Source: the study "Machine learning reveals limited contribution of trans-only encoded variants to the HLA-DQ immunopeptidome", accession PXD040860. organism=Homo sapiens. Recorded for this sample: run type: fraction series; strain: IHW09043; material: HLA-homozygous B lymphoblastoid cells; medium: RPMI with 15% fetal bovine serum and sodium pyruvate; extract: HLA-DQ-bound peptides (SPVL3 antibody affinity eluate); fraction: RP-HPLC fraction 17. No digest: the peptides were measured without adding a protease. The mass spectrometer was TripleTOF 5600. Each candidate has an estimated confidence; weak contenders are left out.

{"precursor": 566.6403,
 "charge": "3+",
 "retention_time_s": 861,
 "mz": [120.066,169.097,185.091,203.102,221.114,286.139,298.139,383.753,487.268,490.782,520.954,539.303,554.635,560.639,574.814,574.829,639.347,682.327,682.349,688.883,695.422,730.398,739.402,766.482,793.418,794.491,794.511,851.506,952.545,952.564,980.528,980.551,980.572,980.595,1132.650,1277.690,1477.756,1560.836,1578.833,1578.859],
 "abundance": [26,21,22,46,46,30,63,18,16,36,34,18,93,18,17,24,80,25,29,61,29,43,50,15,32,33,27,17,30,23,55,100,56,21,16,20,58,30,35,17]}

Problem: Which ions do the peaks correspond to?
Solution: 120.066 y1, 221.114 y2, 695.422 b6, 794.491 b7, 851.506 b8, 980.551 b9, 490.782 b9²⁺, 539.303 b10²⁺, 574.829 b11²⁺, 1277.690 b12, 639.347 b12²⁺, 688.883 b13²⁺, 739.402 b14²⁺, 1578.859 b15, 203.102 y2-H2O, 730.398 b14-H2O²⁺, 1560.836 b15-H2O, 952.564 a9, 560.639 precursor-H2O³⁺, 169.097 internal PA, 286.139 internal VGE, 298.139 internal EPA

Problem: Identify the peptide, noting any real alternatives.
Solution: LKREPAVGEPAEVTTT
Match confidence: very high, 99%